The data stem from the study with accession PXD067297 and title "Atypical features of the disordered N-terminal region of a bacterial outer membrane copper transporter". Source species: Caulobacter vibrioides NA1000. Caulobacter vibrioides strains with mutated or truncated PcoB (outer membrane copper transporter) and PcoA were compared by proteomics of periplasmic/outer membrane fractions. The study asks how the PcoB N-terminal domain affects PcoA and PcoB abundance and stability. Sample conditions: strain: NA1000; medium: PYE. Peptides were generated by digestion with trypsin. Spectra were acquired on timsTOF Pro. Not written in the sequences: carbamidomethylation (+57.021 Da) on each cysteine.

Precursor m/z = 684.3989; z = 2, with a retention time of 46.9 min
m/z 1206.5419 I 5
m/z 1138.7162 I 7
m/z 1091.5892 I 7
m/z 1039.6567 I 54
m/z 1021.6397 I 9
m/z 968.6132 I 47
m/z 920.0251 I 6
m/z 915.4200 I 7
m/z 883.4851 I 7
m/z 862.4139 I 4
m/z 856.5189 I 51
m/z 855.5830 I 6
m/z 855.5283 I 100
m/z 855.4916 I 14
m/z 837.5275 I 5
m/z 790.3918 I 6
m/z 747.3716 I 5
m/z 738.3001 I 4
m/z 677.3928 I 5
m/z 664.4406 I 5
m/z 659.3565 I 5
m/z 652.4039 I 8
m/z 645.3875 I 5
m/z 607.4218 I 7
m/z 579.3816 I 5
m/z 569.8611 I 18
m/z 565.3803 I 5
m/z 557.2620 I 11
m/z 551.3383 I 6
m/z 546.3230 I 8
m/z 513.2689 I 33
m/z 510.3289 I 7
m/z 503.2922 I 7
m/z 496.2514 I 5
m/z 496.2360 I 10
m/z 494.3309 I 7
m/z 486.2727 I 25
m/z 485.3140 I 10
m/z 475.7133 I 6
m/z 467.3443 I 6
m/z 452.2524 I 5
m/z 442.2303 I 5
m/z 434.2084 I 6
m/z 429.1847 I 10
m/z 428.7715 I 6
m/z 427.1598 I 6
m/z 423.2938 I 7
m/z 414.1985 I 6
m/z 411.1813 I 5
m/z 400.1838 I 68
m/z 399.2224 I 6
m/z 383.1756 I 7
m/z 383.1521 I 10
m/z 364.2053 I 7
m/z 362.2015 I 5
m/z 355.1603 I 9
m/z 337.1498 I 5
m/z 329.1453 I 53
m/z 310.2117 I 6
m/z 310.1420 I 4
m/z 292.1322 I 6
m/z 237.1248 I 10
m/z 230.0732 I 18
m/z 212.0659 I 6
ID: DNVALPLVLAGTGK - 0.99
Matched intensity: 58%
Cleavages seen: 7 of 13
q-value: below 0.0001
Observed mass: 1366.783 Da
Peaks accounted for: 212.0659 -> b2-18; 230.0732 -> b2; 310.2117 -> internal PLV; 329.1453 -> b3; 362.2015 -> y4; 383.1521 -> b4-17; 400.1838 -> b4; 423.2938 -> internal LPLV; 494.3309 -> internal PLVLA; 496.2360 -> b5-17; 513.2689 -> b5; 546.3230 -> y6; 569.8611 -> y12(2+); 645.3875 -> y7; 837.5275 -> y9-18; 855.5283 -> y9; 968.6132 -> y10; 1021.6397 -> y11-18; 1039.6567 -> y11; 1138.7162 -> y12